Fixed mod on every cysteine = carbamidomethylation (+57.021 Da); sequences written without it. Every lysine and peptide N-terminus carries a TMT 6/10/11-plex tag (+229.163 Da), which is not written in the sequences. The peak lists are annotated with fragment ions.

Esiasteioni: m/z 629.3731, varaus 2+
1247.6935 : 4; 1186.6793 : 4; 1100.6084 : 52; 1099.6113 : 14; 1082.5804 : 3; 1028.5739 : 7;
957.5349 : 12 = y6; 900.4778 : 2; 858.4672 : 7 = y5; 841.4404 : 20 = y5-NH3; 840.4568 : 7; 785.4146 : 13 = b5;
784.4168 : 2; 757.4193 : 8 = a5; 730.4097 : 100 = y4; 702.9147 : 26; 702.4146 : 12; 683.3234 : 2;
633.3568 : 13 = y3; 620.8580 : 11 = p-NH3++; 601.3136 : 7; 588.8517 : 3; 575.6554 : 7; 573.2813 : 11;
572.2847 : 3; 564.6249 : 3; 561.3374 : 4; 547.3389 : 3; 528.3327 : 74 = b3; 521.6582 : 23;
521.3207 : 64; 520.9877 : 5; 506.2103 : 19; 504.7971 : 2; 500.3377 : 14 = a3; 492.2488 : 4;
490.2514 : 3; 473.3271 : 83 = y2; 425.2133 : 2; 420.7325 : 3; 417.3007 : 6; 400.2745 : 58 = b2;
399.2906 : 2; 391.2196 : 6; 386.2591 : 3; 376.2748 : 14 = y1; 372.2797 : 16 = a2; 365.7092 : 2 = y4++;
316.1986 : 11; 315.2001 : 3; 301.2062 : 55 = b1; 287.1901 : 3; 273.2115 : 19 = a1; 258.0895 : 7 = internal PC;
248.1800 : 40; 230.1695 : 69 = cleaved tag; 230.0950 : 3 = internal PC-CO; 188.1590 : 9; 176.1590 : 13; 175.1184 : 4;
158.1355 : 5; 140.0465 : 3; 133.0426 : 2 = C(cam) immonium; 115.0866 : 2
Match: AVQPCPK
Probability: 99%
Molecular formula: C50[13C]8H98N12[15N]2O14S | Theoretical neutral mass: 1256.7317 Da | Intensity explained: 59% | Backbone bonds with an ion: 6 of 6 | Observed mass: 1256.732 Da

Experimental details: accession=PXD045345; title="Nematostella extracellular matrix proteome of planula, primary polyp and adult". The biological material was derived from Nematostella vectensis. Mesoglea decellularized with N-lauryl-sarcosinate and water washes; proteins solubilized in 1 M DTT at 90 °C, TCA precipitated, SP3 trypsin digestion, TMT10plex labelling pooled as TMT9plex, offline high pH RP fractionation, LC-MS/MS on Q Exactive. Sample conditions: material: decellularized mesoglea (extracellular matrix). The protease used was trypsin. The mass spectrometer used for acquisition was Q Exactive.